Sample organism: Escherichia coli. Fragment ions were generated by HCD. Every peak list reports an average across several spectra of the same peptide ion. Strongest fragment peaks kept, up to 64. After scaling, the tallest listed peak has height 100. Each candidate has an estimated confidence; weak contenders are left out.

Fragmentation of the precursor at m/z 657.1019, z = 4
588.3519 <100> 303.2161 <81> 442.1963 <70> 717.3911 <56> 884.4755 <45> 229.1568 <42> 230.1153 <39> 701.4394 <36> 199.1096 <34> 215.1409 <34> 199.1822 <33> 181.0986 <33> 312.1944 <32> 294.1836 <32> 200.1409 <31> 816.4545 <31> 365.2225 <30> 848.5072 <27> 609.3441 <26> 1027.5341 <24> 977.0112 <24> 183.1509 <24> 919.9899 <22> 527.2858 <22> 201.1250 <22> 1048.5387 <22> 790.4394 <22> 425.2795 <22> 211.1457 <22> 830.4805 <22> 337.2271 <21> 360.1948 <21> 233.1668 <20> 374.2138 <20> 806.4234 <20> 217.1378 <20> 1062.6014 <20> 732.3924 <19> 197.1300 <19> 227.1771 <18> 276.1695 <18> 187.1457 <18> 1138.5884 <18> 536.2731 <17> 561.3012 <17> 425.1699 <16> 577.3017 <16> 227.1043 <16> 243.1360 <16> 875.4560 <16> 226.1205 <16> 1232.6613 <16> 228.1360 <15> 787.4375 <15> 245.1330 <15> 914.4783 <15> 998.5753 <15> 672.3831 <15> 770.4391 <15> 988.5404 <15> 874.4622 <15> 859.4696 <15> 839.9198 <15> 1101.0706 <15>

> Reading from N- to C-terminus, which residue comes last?
Arginine, i.e. R.

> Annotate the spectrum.
| m/z | ion |
|---|---|
| 181.0986 | b2-H2O |
| 187.1457 | int. TL-CO |
| 197.1300 | int. TL-H2O |
| 199.1096 | b2 |
| 199.1822 | int. LL-CO |
| 215.1409 | int. TL |
| 227.1771 | int. LL |
| 276.1695 | int. FK |
| 294.1836 | b3-H2O |
| 303.2161 | y2 |
| 312.1944 | b3 |
| 425.2795 | b4 |
| 588.3519 | y5 |
| 701.4394 | y6 |
| 787.4375 | b7 |
| 790.4394 | y13 2+ |
| 839.9198 | b15 2+ |
| 848.5072 | y7 |
| 875.4560 | y15-H2O 2+ |
| 884.4755 | y15 2+ |
| 919.9899 | y16 2+ |
| 977.0112 | y17 2+ |
| 1027.5341 | y18 2+ |
| 1062.6014 | y9 |
| 1101.0706 | y19 2+ |

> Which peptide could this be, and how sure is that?
PTLLFTNAGMNQFKDVFLGLDKR (secure, 99%)

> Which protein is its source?
Alanine--tRNA ligase (alaS, P00957), residues 35 to 57.